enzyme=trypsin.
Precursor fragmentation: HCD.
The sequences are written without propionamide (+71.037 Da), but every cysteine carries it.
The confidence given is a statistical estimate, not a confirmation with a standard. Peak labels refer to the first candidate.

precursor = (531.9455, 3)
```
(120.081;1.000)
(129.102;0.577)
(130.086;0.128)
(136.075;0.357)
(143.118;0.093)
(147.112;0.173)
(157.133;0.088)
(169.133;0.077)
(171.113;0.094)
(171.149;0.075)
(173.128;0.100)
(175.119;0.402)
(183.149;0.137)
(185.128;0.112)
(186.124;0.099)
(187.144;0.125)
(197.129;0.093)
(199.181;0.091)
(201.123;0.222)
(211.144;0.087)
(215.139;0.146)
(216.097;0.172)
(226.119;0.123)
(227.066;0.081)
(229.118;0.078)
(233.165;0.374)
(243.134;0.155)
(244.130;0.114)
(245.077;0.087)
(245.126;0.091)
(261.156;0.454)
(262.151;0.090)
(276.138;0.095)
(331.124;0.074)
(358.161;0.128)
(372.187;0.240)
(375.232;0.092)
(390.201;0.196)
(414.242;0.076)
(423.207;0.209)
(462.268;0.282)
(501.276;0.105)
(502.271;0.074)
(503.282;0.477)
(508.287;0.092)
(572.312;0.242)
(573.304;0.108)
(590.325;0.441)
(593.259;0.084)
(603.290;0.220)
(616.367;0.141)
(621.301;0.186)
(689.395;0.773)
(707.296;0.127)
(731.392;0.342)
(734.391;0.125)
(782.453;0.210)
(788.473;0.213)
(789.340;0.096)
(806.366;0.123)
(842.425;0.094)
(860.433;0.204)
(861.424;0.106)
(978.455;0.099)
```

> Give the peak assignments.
[(120.081, "imm F"), (129.102, "y1-H2O"), (503.282, "y4"), (261.156, "y2"), (731.392, "y6"), (372.187, "y3-H2O"), (603.290, "b5-H2O"), (423.207, "b3"), (860.433, "y7"), (390.201, "y3"), (621.301, "b5"), (147.112, "y1"), (616.367, "y5"), (358.161, "internal-LED"), (130.086, "y1-NH3"), (734.391, "b6"), (244.130, "y2-NH3"), (978.455, "b8"), (276.138, "b2"), (842.425, "y7-H2O")]

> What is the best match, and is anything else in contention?
M(ox)KFPTLEDILENK
Match confidence: very high
Could also be: none close

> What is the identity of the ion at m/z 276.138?
m/z 276.138 = b2; the first 2 residues (MK), charge 1+.

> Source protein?
Ycf60 (ycf60, A0A891ZPB3, Phaeocystis globosa), residues 1 to 13.

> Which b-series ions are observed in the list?
b2, b3, b5, b6 and b8.

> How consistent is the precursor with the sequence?
Theoretical m/z = 531.9446, thus error = +1.7 ppm.